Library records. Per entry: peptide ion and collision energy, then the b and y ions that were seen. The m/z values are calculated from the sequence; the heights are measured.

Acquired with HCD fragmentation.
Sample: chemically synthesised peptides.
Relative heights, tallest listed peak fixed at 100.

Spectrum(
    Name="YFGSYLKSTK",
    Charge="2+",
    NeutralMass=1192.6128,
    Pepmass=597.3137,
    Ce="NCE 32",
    ms2={147.113: (6, "y1+"), 248.160: (3, "y2+"), 311.139: (18, "b2+"), 335.193: (11, "y3+"), 368.160: (5, "b3+"), 413.737: (3, "y7++"), 442.248: (11, "y8++"), 455.193: (2, "b4+"), 463.287: (13, "y4+"), 515.782: (24, "y9++"), 576.372: (10, "y5+"), 739.435: (11, "y6+"), 826.467: (11, "y7+"), 883.488: (100, "y8+"), 1030.557: (21, "y9+")}
)

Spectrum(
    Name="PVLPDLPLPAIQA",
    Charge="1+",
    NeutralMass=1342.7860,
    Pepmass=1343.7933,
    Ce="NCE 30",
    ms2={197.128: (28, "b2+"), 218.114: (12, "y2+"), 310.213: (38, "b3+"), 331.198: (11, "y3+"), 402.235: (1, "y4+"), 407.265: (21, "b4+"), 499.287: (100, "y5+"), 522.292: (39, "b5+"), 612.372: (3, "y6+"), 635.376: (41, "b6+"), 709.424: (31, "y7+"), 732.429: (22, "b7+"), 822.508: (8, "y8+"), 845.513: (27, "b8+"), 1013.603: (8, "b10+"), 1034.588: (11, "y10+"), 1126.687: (5, "b11+"), 1147.672: (3, "y11+"), 1254.746: (2, "b12+")}
)

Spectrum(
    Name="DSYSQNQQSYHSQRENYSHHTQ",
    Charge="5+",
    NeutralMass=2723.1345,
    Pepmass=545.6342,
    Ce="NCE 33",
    ms2={147.076: (73, "y1+"), 203.066: (97, "b2+"), 248.124: (100, "y2+"), 261.625: (2, "y4++"), 305.141: (2, "y5++"), 366.130: (23, "b3+"), 385.183: (48, "y3+"), 453.162: (24, "b4+"), 462.876: (2, "y11+++"), 508.215: (4, "y8++"), 508.563: (34, "y12+++"), 522.242: (11, "y4+"), 562.917: (11, "y13+++"), 581.220: (7, "b5+"), 586.266: (40, "y9++"), 591.928: (48, "y14+++"), 609.274: (10, "y5+"), 634.614: (21, "y15+++"), 650.295: (12, "y10++"), 677.300: (6, "y16+++"), 693.811: (44, "y11++"), 713.287: (13, "b12++"), 715.314: (34, "y17+++"), 734.974: (7, "b18+++"), 758.001: (7, "y18+++"), 762.340: (36, "y12++"), 772.337: (4, "y6+"), 787.011: (11, "y19+++"), 843.872: (11, "y13++"), 887.388: (22, "y14++"), 951.417: (12, "y15++"), 1072.468: (4, "y17++")}
)

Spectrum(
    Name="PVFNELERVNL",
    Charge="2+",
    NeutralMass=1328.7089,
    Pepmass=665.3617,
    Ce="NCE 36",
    ms2={132.102: (24, "y1+"), 197.128: (54, "b2+"), 344.197: (4, "b3+"), 493.259: (5, "b8++"), 501.314: (13, "y4+"), 587.282: (4, "b5+"), 630.357: (28, "y5+"), 743.441: (37, "y6+"), 872.484: (19, "y7+"), 985.510: (5, "b8+"), 986.527: (48, "y8+"), 1084.579: (39, "b9+"), 1133.595: (100, "y9+"), 1232.663: (22, "y10+")}
)

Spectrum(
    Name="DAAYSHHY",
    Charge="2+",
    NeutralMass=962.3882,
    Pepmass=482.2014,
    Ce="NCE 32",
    ms2={182.081: (7, "y1+"), 187.071: (100, "b2+"), 258.108: (26, "b3+"), 272.119: (2, "y4++"), 319.140: (85, "y2+"), 353.651: (14, "y5++"), 389.169: (18, "y6++"), 421.172: (3, "b4+"), 424.688: (5, "y7++"), 456.199: (21, "y3+"), 508.204: (3, "b5+"), 543.231: (52, "y4+"), 706.294: (49, "y5+"), 777.331: (43, "y6+"), 782.322: (1, "b7+"), 848.369: (2, "y7+")}
)

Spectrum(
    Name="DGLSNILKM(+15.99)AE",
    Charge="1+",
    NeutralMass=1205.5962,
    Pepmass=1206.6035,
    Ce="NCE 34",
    ms2={286.140: (9, "b3+"), 366.133: (23, "y3+"), 373.172: (9, "b4+"), 487.215: (30, "b5+"), 494.228: (75, "y4+"), 600.299: (100, "b6+"), 607.312: (45, "y5+"), 713.383: (48, "b7+"), 720.396: (9, "y6+"), 834.439: (5, "y7+"), 841.478: (12, "b8+"), 921.471: (6, "y8+"), 988.513: (22, "b9+"), 1059.550: (14, "b10+"), 1091.577: (10, "y10+")}
)

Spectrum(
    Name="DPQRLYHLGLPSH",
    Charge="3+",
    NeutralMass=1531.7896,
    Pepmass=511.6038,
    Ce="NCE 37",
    ms2={156.077: (100, "y1+"), 243.109: (12, "y2+"), 249.127: (3, "b4++"), 340.162: (53, "y3+"), 380.709: (4, "y7++"), 387.201: (1, "b6++"), 453.246: (4, "y4+"), 455.730: (16, "b7++"), 497.247: (6, "b4+"), 510.267: (15, "y5+"), 512.272: (7, "b8++"), 540.783: (14, "b9++"), 597.325: (3, "b10++"), 610.331: (7, "b5+"), 623.351: (8, "y6+"), 660.862: (1, "y11++"), 760.410: (1, "y7+"), 773.394: (19, "b6+"), 910.453: (5, "b7+")}
)